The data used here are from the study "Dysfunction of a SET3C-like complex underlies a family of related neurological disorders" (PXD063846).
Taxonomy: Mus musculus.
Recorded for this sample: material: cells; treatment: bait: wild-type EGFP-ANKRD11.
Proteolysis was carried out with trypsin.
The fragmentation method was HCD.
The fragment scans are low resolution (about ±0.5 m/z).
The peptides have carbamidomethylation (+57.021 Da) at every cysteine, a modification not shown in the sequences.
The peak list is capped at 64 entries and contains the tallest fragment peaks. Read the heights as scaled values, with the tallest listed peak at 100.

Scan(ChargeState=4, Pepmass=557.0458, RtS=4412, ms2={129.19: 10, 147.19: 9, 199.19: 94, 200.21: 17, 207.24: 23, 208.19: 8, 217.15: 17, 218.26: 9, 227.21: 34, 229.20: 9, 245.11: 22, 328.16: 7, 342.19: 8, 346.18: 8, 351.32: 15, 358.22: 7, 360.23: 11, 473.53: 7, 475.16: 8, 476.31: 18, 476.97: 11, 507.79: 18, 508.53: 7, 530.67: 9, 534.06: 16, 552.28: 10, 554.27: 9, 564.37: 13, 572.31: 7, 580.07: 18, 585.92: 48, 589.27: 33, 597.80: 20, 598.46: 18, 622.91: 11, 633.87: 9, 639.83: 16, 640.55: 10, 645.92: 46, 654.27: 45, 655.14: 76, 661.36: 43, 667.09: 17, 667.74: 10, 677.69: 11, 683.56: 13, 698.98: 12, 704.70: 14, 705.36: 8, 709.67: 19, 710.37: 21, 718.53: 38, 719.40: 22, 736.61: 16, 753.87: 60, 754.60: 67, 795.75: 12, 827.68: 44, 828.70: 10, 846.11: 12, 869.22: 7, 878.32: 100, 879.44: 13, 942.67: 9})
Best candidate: IIDETM(ox)AQLQDLKNQHLAK - confident, 99%
PTMs: oxidation on M6
Precursor mass error: +0.9 ppm
Intensity explained: 44%
Backbone bonds with an ion: 12 of 18
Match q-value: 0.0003
Species: Mus musculus
Observed mass: 2224.154 Da
Residues the ladder does not order: L12-K13, N14-A18
Ions assigned: 129.19 (y1-H2O); 147.19 (y1); 199.19 (a2); 227.21 (b2); 342.19 (b3); 476.31 (y8 2+); 534.06 (y9 2+); 552.28 (y14 3+); 554.27 (b5-H2O); 572.31 (b5); 585.92 (y15 3+); 597.80 (y10 2+); 654.27 (y11 2+); 710.37 (y6); 718.53 (y12 2+); 753.87 (y13 2+); 827.68 (y14 2+); 869.22 (y15-H2O 2+); 878.32 (y15 2+); 942.67 (y16 2+)